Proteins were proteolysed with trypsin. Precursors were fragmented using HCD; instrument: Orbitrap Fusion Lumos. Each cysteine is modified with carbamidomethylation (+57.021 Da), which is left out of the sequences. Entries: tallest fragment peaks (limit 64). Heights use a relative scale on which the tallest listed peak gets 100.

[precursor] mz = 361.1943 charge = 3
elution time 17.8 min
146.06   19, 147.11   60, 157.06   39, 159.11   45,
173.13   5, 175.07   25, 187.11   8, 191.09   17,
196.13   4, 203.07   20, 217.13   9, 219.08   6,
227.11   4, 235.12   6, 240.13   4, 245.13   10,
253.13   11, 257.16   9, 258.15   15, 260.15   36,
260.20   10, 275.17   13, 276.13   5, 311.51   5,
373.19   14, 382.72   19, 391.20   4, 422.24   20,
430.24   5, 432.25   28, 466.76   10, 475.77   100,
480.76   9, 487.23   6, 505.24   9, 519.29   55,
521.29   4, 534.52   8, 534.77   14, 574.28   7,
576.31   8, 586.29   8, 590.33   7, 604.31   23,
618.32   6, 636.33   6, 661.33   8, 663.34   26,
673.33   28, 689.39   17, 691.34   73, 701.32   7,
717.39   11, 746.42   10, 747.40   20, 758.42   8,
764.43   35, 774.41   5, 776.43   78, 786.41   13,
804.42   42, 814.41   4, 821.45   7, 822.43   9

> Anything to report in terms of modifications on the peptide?
None.

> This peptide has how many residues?
A total of 10 residues.

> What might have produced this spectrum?
MSVSRSSSLK
Match confidence: very strong

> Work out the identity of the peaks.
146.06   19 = unassigned, 147.11   60 = y1, 157.06   39 = unassigned, 159.11   45 = unassigned,
173.13   5 = unassigned, 175.07   25 = unassigned, 187.11   8 = unassigned, 191.09   17 = a2,
196.13   4 = unassigned, 203.07   20 = unassigned, 217.13   9 = unassigned, 219.08   6 = b2,
227.11   4 = unassigned, 235.12   6 = unassigned, 240.13   4 = unassigned, 245.13   10 = unassigned,
253.13   11 = unassigned, 257.16   9 = unassigned, 258.15   15 = unassigned, 260.15   36 = unassigned,
260.20   10 = y2, 275.17   13 = unassigned, 276.13   5 = unassigned, 311.51   5 = unassigned,
373.19   14 = unassigned, 382.72   19 = y7^2, 391.20   4 = unassigned, 422.24   20 = unassigned,
430.24   5 = internal SVSR, 432.25   28 = y8^2, 466.76   10 = y9-H2O^2, 475.77   100 = y9^2,
480.76   9 = unassigned, 487.23   6 = unassigned, 505.24   9 = unassigned, 519.29   55 = unassigned,
521.29   4 = y5, 534.52   8 = unassigned, 534.77   14 = unassigned, 574.28   7 = unassigned,
576.31   8 = unassigned, 586.29   8 = unassigned, 590.33   7 = unassigned, 604.31   23 = unassigned,
618.32   6 = unassigned, 636.33   6 = unassigned, 661.33   8 = unassigned, 663.34   26 = unassigned,
673.33   28 = unassigned, 689.39   17 = unassigned, 691.34   73 = unassigned, 701.32   7 = unassigned,
717.39   11 = unassigned, 746.42   10 = y7-H2O, 747.40   20 = y7-NH3, 758.42   8 = unassigned,
764.43   35 = y7, 774.41   5 = unassigned, 776.43   78 = unassigned, 786.41   13 = unassigned,
804.42   42 = unassigned, 814.41   4 = unassigned, 821.45   7 = unassigned, 822.43   9 = unassigned

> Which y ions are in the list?
y1, y2, y5, y7, y8 and y9.

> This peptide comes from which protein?
Protein FAM83D (FAM83D, Q9H4H8, Homo sapiens), residues 467 to 476.

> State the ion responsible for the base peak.
m/z 475.77 is identified as y9^2, representing the last 9 residues (SVSRSSSLK), charge 2+.